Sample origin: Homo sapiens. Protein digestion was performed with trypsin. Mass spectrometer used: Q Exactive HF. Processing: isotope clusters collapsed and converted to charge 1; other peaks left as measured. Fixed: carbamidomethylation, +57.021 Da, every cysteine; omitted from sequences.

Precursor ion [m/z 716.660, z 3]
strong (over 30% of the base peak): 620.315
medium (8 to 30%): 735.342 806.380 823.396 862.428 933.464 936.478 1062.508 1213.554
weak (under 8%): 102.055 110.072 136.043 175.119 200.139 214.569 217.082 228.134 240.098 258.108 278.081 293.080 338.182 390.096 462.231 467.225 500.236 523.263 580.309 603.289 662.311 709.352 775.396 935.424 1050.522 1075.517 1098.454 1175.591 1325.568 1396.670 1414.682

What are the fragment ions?
175.119	y(1)
338.182	y(2)
523.263	y(4)
620.315	y(5)
735.342	y(6)
806.380	y(7)
935.424	y(8)
1098.454	y(9)
1325.568	y(11)
217.082	b(2)
467.225	b(4)
580.309	b(5)
709.352	b(6)
823.396	b(7)
936.478	b(8)
1050.522	b(9)
1213.554	b(10)
603.289	y(5)-NH3
200.139	internal NL-CO
228.134	internal NL
278.081	internal NM(+31.99)
293.080	internal M(+31.99)E
102.055	immonium E
110.072	immonium H

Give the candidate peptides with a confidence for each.
SELHIENLNM(+31.99)EADPGQYR
Estimated probability: 90%
Competing matches: nothing close

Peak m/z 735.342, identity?
The signal at m/z 735.342 corresponds to y(6), namely the last 6 residues (DPGQYR), charge 1+.

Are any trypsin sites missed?
No.

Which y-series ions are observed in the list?
y1, y2, y4, y5, y6, y7, y8, y9 and y11.